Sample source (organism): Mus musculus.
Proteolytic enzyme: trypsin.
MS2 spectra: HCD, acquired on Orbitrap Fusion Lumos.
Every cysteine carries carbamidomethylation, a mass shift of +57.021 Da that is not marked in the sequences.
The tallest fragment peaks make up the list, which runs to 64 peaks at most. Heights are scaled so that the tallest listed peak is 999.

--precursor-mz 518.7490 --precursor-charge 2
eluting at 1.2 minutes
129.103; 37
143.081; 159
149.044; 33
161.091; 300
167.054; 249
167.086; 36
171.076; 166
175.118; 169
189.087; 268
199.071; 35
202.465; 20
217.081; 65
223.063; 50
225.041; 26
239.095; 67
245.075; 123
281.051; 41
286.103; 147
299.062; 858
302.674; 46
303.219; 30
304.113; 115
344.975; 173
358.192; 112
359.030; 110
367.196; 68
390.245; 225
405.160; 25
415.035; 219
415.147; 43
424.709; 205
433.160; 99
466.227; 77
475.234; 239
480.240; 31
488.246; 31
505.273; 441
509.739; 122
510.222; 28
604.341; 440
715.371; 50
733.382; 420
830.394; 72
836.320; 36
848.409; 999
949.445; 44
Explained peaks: 175.118 (y1 +R) | 390.245 (y3 +SK) | 505.273 (y4 +D) | 604.341 (y5 +V) | 302.674 (y5^2) | 733.382 (y6 +E) | 367.196 (y6^2) | 848.409 (y7 +D) | 424.709 (y7^2) | 475.234 (y8^2 +T) | 189.087 (b2 +ST) | 304.113 (b3 +D) | 433.160 (b4 +E) | 488.246 (y4-NH3) | 715.371 (y6-H2O) | 358.192 (y6-H2O^2) | 830.394 (y7-H2O) | 466.227 (y8-H2O^2) | 171.076 (b2-H2O) | 286.103 (b3-H2O) | 415.147 (b4-H2O) | 161.091 (a2) | 405.160 (a4) | 509.739 (parent-H2O^2) | 199.071 (internal-TD-H2O) | 217.081 (internal-TD) | 245.075 (internal-DE)
Sequences that fit:
* STDEVDSKR (0.99)
Modifications: none
Monoisotopic mass: 1035.4833 Da
Precursor mass error: +0.2 ppm
Share of listed intensity explained: 69%
Cleavages seen: 7 of 8
Taxon: Mus musculus
Residues whose order the peaks leave open: S7-K8